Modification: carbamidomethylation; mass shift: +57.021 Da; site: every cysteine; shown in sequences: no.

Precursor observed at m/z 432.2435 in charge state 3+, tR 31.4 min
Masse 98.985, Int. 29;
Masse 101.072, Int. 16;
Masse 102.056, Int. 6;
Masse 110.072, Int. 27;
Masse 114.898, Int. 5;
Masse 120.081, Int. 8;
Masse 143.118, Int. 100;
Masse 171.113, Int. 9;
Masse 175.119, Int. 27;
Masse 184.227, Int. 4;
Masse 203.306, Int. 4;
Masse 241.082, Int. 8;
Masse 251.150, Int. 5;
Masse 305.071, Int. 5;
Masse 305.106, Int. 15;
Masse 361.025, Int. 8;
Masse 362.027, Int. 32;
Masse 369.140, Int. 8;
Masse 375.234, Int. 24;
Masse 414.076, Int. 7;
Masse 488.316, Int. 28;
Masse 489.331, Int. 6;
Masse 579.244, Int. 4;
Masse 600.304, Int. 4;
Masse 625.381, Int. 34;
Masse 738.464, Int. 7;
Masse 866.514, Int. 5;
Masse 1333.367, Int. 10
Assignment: GLEEQIHLTVR (99%)
Monoisotopic mass: 1293.7041 Da
Protein match: SPX domain-containing protein (SMACR_02299, A0A8S8ZVU0)
Order not fixed by the main ion series: G1-L2, T9-V10
Labelled peaks:
175.119 y1
375.234 y3
488.316 y4
625.381 y5
738.464 y6
866.514 y7
171.113 b2
143.118 a2
251.150 int IH
101.072 imm(Q)
102.056 imm(E)
110.072 imm(H)

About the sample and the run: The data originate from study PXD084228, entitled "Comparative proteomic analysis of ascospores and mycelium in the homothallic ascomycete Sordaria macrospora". The sample material stems from Sordaria macrospora. Sample conditions: genotype: wild type; medium: SWG medium. The digestion used trypsin. Instrument: Q Exactive HF (fragmentation by HCD).